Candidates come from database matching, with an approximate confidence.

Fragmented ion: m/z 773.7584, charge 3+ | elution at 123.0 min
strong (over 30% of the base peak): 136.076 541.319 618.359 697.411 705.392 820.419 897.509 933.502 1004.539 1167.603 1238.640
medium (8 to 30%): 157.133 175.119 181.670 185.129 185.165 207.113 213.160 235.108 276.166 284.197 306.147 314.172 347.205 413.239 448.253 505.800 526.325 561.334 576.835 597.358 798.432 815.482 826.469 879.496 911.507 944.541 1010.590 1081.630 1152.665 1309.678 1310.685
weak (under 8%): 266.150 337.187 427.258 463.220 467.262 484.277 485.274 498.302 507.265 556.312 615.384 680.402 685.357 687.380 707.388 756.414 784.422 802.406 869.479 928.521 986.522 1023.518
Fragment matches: 175.119 (y(1)), 276.166 (y(2)), 347.205 (y(3)), 448.253 (y(4)), 561.334 (y(5)), 618.359 (y(6)), 705.392 (y(7)), 820.419 (y(8)), 933.502 (y(9)), 1004.539 (y(10)), 1167.603 (y(11)), 1238.640 (y(12)), 1309.678 (y(13)), 213.160 (b(2)), 284.197 (b(3)), 413.239 (b(4)), 526.325 (b(5)), 597.358 (b(6)), 826.469 (b(9)), 897.509 (b(10)), 1010.590 (b(11)), 1081.630 (b(12)), 1152.665 (b(13)), 687.380 (y(7)-H2O), 802.406 (y(8)-H2O), 986.522 (y(10)-H2O), 680.402 (b(7)-H2O), 879.496 (b(10)-H2O), 185.165 (a(2)), 157.133 (LA-CO internal), 185.129 (LA internal), 207.113 (AY-CO internal), 235.108 (AY internal), 306.147 (AAY internal), 314.172 (LAE internal), 427.258 (LAEL internal), 463.220 (YALD internal), 136.076 (immonium Y), 1310.685 (y(13) M+1)
Best candidate: VLAELATGAAIAAYALDSGLTATR
Reliability: 99%
Monoisotopic mass: 2318.2482 Da
Precursor mass error: +2.2 ppm
Explained intensity: 78%
Bond coverage: 20 of 23
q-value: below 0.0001
Source protein: Probable acyl-CoA dehydrogenase FadE6 (fadE6, P95228)
Position in protein: 106-129
Taxon: Mycobacterium tuberculosis
Residues the ladder does not order: V1-L2, T7-A9

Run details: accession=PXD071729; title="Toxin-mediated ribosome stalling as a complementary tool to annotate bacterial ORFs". Organism of origin: Mycobacterium tuberculosis H37Rv. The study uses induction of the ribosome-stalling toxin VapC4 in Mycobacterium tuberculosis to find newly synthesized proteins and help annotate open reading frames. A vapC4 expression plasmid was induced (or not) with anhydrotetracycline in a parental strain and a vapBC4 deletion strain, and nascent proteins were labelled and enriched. The protease used was trypsin. Source instrument: Orbitrap Eclipse.